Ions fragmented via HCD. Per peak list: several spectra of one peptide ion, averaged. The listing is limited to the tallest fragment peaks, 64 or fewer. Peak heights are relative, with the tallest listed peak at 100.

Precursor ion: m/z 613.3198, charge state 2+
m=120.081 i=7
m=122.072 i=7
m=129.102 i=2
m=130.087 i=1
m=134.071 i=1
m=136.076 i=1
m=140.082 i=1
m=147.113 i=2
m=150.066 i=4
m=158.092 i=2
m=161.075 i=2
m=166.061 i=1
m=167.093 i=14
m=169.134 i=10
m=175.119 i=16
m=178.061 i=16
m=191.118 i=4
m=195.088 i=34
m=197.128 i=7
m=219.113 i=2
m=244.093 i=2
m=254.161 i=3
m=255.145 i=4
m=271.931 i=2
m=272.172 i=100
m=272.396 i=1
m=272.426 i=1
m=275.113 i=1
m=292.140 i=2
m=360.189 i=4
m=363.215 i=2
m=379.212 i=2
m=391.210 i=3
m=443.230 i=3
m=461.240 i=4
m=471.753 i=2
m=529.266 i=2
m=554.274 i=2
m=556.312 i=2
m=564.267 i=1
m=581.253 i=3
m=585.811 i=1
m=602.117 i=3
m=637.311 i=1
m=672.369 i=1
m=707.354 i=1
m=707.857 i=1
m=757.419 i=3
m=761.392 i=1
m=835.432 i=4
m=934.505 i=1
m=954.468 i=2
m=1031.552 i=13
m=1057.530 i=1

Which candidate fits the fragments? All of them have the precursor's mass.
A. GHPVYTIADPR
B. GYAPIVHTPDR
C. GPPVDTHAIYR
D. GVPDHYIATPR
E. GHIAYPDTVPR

Best fit: A
Matched ions (b and y): 11 for A, 3 for B, 1 for C, 3 for D and 6 for E.

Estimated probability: 99%
Peak identities: [(136.08, "imm Y"), (158.09, "y1-NH3"), (167.09, "a2"), (169.13, "internal-PV-CO"), (175.12, "y1"), (195.09, "b2"), (197.13, "internal-PV"), (254.16, "y2-H2O"), (255.15, "y2-NH3"), (272.17, "y2"), (292.14, "b3"), (360.19, "internal-PVY"), (363.22, "a4"), (391.21, "b4"), (461.24, "internal-PVYT"), (554.27, "b5"), (637.31, "b6-H2O"), (672.37, "y6"), (835.43, "y7"), (934.51, "y8"), (954.47, "b9"), (1031.55, "y9")]